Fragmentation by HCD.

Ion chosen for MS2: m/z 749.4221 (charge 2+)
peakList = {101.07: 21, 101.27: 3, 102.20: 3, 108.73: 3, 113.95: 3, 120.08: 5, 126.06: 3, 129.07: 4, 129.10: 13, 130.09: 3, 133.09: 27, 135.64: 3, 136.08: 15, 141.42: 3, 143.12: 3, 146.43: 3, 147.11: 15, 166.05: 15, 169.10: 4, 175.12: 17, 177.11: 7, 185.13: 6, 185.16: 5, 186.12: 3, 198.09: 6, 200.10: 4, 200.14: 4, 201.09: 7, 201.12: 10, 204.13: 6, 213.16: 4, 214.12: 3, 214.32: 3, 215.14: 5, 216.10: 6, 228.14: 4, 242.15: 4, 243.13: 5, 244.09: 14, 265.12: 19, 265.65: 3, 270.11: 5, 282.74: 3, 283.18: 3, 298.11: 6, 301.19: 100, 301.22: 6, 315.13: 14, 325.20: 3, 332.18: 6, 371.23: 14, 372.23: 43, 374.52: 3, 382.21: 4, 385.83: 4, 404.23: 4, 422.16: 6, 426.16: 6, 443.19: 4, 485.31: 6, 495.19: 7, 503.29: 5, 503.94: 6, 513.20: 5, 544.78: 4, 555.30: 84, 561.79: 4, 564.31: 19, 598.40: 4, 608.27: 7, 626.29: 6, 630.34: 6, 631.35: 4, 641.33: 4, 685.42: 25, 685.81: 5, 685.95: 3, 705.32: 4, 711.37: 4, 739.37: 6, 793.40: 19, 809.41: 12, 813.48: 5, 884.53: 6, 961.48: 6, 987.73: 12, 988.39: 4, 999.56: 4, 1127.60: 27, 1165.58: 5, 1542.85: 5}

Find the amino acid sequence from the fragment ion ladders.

The neutral mass calculated from the precursor m/z 749.4221 and charge 2+ is 1496.830 Da.

The y-ion series, read from the C-terminus, with a start of 19.018 (water plus a proton):
y1 147.11: +128.09 = K
y2 204.13: +57.02 = G
y3 301.19: +97.06 = P
y4 372.23: +71.04 = A
y5 485.31: +113.08 = L/I
y6 598.40: +113.09 = L/I
y7 685.42: +87.02 = S
y8 813.48: +128.06 = Q
y9 884.53: +71.05 = A
y10 999.56: +115.03 = D
y11 1127.60: +128.04 = Q
The whole peptide (MH+) lies 370.24 above the last y ion, matching a stretch of undetermined residues

Putting the steps together: (370.24 Da)QDAQSLLAPGK. This is not a full sequence. Leu and Ile weigh the same, so both are written L.

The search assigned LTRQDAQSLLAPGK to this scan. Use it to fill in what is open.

The gap of 370.24 is LTR, calculated 370.233.
Total: 1496.831 Da calculated, 1496.830 Da from the precursor.

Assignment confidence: 0.90
Assignments: 301.19 (y3), 555.30 (b10-NH3++), 372.23 (y4), 1127.60 (y11), 685.42 (y7), 101.07 (immonium Q), 564.31 (y11++), 147.11 (y1), 244.09 (QD internal), 315.13 (QDA internal), 129.10 (y1-H2O), 201.12 (SL internal), 204.13 (y2), 485.31 (y5), 216.10 (QS internal), 198.09 (QS-H2O internal), 884.53 (y9), 185.13 (LA internal), 215.14 (b2), 813.48 (y8), 999.56 (y10), 200.10 (AQ internal), 598.40 (y6), 169.10 (AP internal), 443.19 (QDAQ internal), 186.12 (y2-H2O), 283.18 (y3-H2O), 130.09 (y1-NH3)